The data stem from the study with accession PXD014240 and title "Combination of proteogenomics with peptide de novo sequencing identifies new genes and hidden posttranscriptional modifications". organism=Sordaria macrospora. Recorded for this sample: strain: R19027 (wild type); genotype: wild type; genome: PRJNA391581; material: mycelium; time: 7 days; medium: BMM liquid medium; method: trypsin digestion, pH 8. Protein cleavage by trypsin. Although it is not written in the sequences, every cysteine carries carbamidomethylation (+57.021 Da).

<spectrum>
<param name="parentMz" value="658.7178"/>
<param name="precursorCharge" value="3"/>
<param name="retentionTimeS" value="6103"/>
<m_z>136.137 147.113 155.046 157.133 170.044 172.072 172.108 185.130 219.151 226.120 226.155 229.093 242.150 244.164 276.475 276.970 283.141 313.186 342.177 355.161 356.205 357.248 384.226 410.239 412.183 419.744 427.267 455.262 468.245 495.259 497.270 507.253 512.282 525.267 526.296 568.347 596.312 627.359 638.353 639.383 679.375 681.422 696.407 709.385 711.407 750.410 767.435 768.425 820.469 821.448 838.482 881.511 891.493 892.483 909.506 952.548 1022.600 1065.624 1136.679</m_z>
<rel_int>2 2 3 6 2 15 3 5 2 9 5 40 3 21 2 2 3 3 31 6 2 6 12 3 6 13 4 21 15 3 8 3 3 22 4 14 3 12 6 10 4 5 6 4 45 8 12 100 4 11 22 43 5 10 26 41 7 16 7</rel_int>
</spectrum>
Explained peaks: y(1) +K at 147.11, y(2) +P at 244.16, y(3) +L at 357.25, y(6) +PQE at 711.41, y(6)++ at 356.21, y(7) +G at 768.43, y(8) +L at 881.51, y(9) +A at 952.55, y(10) +I at 1065.62, y(11) +A at 1136.68, b(2) +NG at 172.07, b(3) +G at 229.09, b(4) +L at 342.18, b(5) +I at 455.26, b(6) +G at 512.28, b(8) +LA at 696.41, b(9) +A at 767.44, b(10) +A at 838.48, b(11) +A at 909.51, b(12) +I at 1022.60, y(2)-H2O at 226.16, b(2)-NH3 at 155.05, b(6)-NH3 at 495.26, b(8)-NH3 at 679.38, b(9)-NH3 at 750.41, b(10)-H2O at 820.47, b(10)-NH3 at 821.45, b(11)-H2O at 891.49, b(11)-NH3 at 892.48, a(5) at 427.27, internal LA-CO at 157.13, internal LA at 185.13, internal PQ at 226.12, internal GLA at 242.15, internal GPQ at 283.14, internal GLAA at 313.19, internal PQE at 355.16, internal GPQE at 412.18, internal PQEL at 468.25
Top hit: NGGLIGLAAAAIALGPQELPK
Estimated confidence: 99%
Mods: none | Chemical formula: C89H152N24O26 | Monoisotopic mass: 1973.1310 Da | Mass error: +0.3 ppm | Matched intensity: 81% | Bond coverage: 16 of 20 | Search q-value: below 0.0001 | From protein: Vacuolar protein 14 C-terminal Fig4-binding domain-containing protein (SMACR_08299, A0A8S8ZPG1) | Protein positions: 62-82 | Observed mass: 1973.132 Da